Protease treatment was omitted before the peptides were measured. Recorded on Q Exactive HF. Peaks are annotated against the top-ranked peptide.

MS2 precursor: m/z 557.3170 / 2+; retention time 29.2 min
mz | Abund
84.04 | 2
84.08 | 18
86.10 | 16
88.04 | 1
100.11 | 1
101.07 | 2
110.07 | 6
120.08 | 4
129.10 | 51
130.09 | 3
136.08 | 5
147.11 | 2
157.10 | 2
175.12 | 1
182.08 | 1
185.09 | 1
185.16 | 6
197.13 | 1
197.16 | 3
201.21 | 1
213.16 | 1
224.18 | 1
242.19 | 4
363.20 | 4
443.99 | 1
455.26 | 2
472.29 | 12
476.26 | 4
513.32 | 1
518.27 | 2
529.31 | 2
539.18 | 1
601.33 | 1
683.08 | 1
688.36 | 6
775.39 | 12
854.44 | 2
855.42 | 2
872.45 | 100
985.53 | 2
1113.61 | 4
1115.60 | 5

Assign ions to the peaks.
84.04 -> immonium E-H2O; 84.08 -> immonium K-NH3; 86.10 -> immonium L/I; 157.10 -> PS-CO internal; 175.12 -> y1; 185.09 -> PS internal; 224.18 -> b2-H2O; 242.19 -> b2; 455.26 -> y4-NH3; 472.29 -> y4; 601.33 -> y5; 688.36 -> y6; 775.39 -> y7; 854.44 -> y8-H2O; 855.42 -> y8-NH3; 872.45 -> y8; 985.53 -> y9

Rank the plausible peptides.
KLPSSEPLSR
Assignment confidence: confident
Next best: none

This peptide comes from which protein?
Sarcospan (SSPN, Q14714), residues 165 to 174.

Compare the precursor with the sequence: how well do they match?
+0.4 ppm, based on a calculated m/z of 557.3168.

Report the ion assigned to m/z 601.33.
The peak at m/z 601.33 comes from y5, that is, the last 5 residues (EPLSR), charge 1+.

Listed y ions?
y1, y4, y5, y6, y7, y8 and y9.